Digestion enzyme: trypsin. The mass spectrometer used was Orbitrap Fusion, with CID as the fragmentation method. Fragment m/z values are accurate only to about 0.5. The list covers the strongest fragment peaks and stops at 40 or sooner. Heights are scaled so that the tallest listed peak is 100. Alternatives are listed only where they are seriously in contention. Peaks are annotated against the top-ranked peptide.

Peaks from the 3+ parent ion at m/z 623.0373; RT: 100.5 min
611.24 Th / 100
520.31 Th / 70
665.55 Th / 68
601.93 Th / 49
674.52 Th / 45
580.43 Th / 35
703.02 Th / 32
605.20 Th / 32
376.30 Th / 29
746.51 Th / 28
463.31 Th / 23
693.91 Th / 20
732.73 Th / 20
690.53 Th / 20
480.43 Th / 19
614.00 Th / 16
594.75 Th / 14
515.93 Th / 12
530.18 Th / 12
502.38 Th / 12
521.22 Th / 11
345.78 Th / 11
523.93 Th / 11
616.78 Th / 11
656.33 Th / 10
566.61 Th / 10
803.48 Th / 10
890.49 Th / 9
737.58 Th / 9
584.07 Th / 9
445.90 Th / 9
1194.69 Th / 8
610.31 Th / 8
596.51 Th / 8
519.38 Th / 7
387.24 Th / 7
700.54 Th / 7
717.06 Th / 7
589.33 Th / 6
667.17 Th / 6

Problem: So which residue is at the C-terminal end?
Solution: Lysine, K.

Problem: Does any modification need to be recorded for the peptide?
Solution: Yes. The peptide carries the following: a TMT 6/10/11-plex tag on the N-terminus, acetylation on K10 and a TMT 6/10/11-plex tag on K13.

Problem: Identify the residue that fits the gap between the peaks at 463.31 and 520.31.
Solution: Observed 57.00, residue mass 57.02, matched to glycine (G).

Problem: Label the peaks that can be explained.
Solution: y4^2+ (345.78), y1 (376.30), b6^2+ (445.90), y2 (463.31), y7-H2O^2+ (480.43), y3-H2O (502.38), b8-H2O^2+ (515.93), y3 (520.31), y3 13C (521.22), y8-H2O^2+ (523.93), b9-H2O^2+ (580.43), b9^2+ (589.33), b4 (656.33), b10-H2O^2+ (665.55), b10^2+ (674.52), y4 (690.53), b11-H2O^2+ (693.91), b11^2+ (703.02), b12-H2O^2+ (737.58), b12^2+ (746.51), b5 (803.48), b6 (890.49)

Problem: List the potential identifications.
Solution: [TMT6plex]-IISIFSGTEK[Acetyl]GSK[TMT6plex]
Probability correct: 99%